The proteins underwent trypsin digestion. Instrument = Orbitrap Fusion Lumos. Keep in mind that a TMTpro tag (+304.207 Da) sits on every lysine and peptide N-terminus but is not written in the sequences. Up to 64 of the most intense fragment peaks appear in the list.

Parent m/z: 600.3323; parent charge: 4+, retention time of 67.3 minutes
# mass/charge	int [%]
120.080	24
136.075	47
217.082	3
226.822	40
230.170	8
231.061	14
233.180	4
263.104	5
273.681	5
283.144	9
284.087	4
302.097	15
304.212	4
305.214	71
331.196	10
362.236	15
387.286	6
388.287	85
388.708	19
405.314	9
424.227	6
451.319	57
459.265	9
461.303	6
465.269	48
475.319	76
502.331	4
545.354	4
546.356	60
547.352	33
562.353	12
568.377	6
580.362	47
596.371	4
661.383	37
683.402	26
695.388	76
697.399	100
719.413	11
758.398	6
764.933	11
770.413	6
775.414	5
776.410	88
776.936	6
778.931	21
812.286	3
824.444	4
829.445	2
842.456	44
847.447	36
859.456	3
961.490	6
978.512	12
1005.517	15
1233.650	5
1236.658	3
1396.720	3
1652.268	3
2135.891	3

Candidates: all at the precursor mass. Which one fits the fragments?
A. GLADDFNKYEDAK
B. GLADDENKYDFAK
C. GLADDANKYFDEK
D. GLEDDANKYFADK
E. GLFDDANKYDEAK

Which one? C, GLADDANKYFDEK. The b and y ions that match come to 6 for A, 6 for B, 15 for C, 3 for D and 3 for E.

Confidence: 0.99
Assignments: {"F immonium": 120.080, "Y immonium": 136.075, "int. DD": 231.061, "int. FD": 263.104, "int. ADD": 302.097, "whole tag": 305.214, "b1": 362.236, "y1": 451.319, "b2": 475.319, "b3": 546.356, "int. NK": 547.352, "y2-H2O": 562.353, "int. KY-CO": 568.377, "y2": 580.362, "int. KY": 596.371, "b4": 661.383, "y3": 695.388, "b8(2+)": 697.399, "y6(2+)": 719.413, "b5-H2O": 758.398, "b9-NH3(2+)": 770.413, "b5": 776.410, "b9(2+)": 778.931, "y4-H2O": 824.444, "y4": 842.456, "b6": 847.447, "b7": 961.490, "y5": 1005.517}